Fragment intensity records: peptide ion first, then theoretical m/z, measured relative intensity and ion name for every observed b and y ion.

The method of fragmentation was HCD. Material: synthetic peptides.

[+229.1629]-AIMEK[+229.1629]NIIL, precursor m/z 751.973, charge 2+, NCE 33
629.883 1.000 "b7^2"
686.425 0.950 "b8^2"
573.341 0.460 "b6^2"
301.207 0.200 "b1"
414.291 0.150 "b2"
516.320 0.100 "b5^2"
674.374 0.080 "b4"
829.571 0.070 "y5"
1089.654 0.070 "y7"
1202.738 0.070 "y8"
545.332 0.060 "b3"
415.289 0.030 "y5^2"
245.186 0.020 "y2"

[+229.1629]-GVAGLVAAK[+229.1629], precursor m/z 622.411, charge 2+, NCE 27
386.260 1.000 "b2"
518.350 0.970 "y3"
627.403 0.920 "b5"
726.471 0.770 "b6"
617.418 0.760 "y4"
858.561 0.700 "y7"
376.276 0.640 "y1"
457.297 0.590 "b3"
447.313 0.560 "y2"
787.524 0.510 "y6"
797.508 0.440 "b7"
868.545 0.430 "b8"
514.319 0.260 "b4"
287.192 0.240 "b1"
957.629 0.140 "y8"
730.502 0.110 "y5"

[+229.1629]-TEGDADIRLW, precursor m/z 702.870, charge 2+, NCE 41
587.366 1.000 "y4"
818.373 0.790 "b6"
632.309 0.420 "b4"
703.346 0.160 "b5"
773.430 0.120 "y6"
460.260 0.110 "b2"
318.181 0.100 "y2"
205.097 0.090 "y1"
331.218 0.090 "b1"
544.283 0.070 "b8^2"
474.282 0.060 "y3"
702.393 0.060 "y5"
931.457 0.060 "b7"
945.479 0.050 "y8"
517.282 0.040 "b3"
1074.521 0.030 "y9"
888.457 0.020 "y7"

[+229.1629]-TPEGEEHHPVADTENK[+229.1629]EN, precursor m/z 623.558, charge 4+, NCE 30
744.043 1.000 "b16^3"
573.773 0.714 "b8^2"
764.865 0.571 "b12^2"
787.057 0.493 "b17^3"
510.246 0.455 "b12^3"
733.404 0.442 "y4"
671.833 0.416 "b10^2"
879.910 0.364 "b14^2"
133.061 0.338 "y1"
815.389 0.312 "b13^2"
624.817 0.273 "y9^2"
543.928 0.234 "b13^3"
586.943 0.234 "b14^3"
1009.479 0.195 "b7"
619.361 0.182 "y3"
707.352 0.182 "b11^2"
262.103 0.143 "y2"
872.420 0.130 "b6"
505.243 0.117 "b7^2"
624.957 0.117 "b15^3"
575.283 0.104 "y8^2"
471.904 0.091 "b11^3"
1146.538 0.091 "b8"
331.218 0.065 "b1"
448.224 0.065 "b10^3"
557.313 0.052 "b3"

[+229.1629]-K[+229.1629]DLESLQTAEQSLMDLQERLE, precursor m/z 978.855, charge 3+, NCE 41
516.310 1.000 "b5^2"
787.431 0.920 "y6"
472.794 0.820 "b4^2"
351.731 0.760 "b2^2"
636.882 0.750 "b7^2"
572.853 0.470 "b6^2"
702.455 0.310 "b2"
1233.614 0.270 "y10"
944.582 0.260 "b4"
417.246 0.240 "y3"
1031.614 0.230 "b5"
687.406 0.210 "b8^2"
902.458 0.210 "y7"
1144.698 0.180 "b6"
1033.498 0.170 "y8"
1146.582 0.150 "y9"
408.273 0.140 "b3^2"
587.428 0.120 "b1"
722.924 0.120 "b9^2"
674.347 0.110 "y5"
1361.673 0.090 "y11"
1490.716 0.090 "y12"
1561.753 0.080 "y13"
546.288 0.070 "y4"
815.539 0.070 "b3"
1272.756 0.070 "b7"

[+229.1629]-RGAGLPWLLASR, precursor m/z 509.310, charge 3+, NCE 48
175.119 1.000 "y1"
286.179 0.940 "b4^2"
391.248 0.940 "b6^2"
446.272 0.750 "y4"
559.356 0.610 "y5"
342.721 0.540 "b5^2"
571.351 0.510 "b4"
333.188 0.490 "y3"
684.435 0.340 "b5"
745.436 0.310 "y6"
484.287 0.240 "b7^2"
262.151 0.220 "y2"
386.271 0.200 "b1"
842.488 0.120 "y7"
193.639 0.110 "b1^2"
222.150 0.110 "b2^2"
514.330 0.110 "b3"
257.669 0.100 "b3^2"
967.568 0.060 "b7"
540.829 0.040 "b8^2"
443.293 0.030 "b2"
781.488 0.020 "b6"

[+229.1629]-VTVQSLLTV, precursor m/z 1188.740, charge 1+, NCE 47
329.239 1.000 "b1"
430.286 0.850 "b2"
529.355 0.240 "b3"
657.413 0.210 "b4"
744.445 0.050 "b5"
219.134 0.020 "y2"

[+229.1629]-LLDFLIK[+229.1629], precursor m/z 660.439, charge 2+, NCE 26
571.365 1.000 "b3"
749.512 0.740 "y4"
376.276 0.420 "y1"
343.254 0.370 "b1"
456.338 0.250 "b2"
977.623 0.190 "y6"
489.360 0.180 "y2"
864.539 0.170 "y5"
944.602 0.150 "b6"
602.444 0.140 "y3"
831.518 0.130 "b5"
718.434 0.100 "b4"

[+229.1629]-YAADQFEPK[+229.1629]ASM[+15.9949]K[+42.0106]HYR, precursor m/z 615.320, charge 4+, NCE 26
702.885 1.000 "y9^2"
778.393 0.440 "b5"
650.335 0.270 "b4"
767.406 0.200 "y10^2"
468.926 0.190 "y9^3"
840.940 0.170 "y11^2"
535.308 0.130 "b3"
925.462 0.070 "b6"
464.271 0.060 "b2"
560.962 0.050 "y11^3"
603.649 0.050 "y12^3"
1054.504 0.050 "b7"
440.211 0.040 "y6^2"
338.182 0.030 "y2"
475.241 0.030 "y3"
511.940 0.030 "y10^3"
645.347 0.030 "y4"
654.358 0.030 "y8^2"
175.119 0.020 "y1"
393.234 0.020 "b1"
707.700 0.020 "b14^3"
754.911 0.020 "b9^2"
879.414 0.020 "y6"
904.969 0.020 "y12^2"
950.451 0.020 "y7"
238.124 0.010 "y3^2"
641.991 0.010 "y13^3"
762.054 0.010 "b15^3"
790.430 0.010 "b10^2"
792.382 0.010 "y5"

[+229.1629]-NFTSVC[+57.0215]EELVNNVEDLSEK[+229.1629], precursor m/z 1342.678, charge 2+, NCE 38
592.329 1.000 "b3"
705.434 0.900 "y4"
376.276 0.820 "y1"
344.213 0.720 "b1"
679.361 0.660 "b4"
491.282 0.560 "b2"
778.430 0.450 "b5"
505.318 0.430 "y2"
1196.546 0.340 "b8"
949.504 0.220 "y6"
1309.630 0.220 "b9"
820.461 0.190 "y5"
1067.503 0.170 "b7"
1162.615 0.160 "y8"
1276.658 0.160 "y9"
1048.572 0.110 "y7"
938.460 0.100 "b6"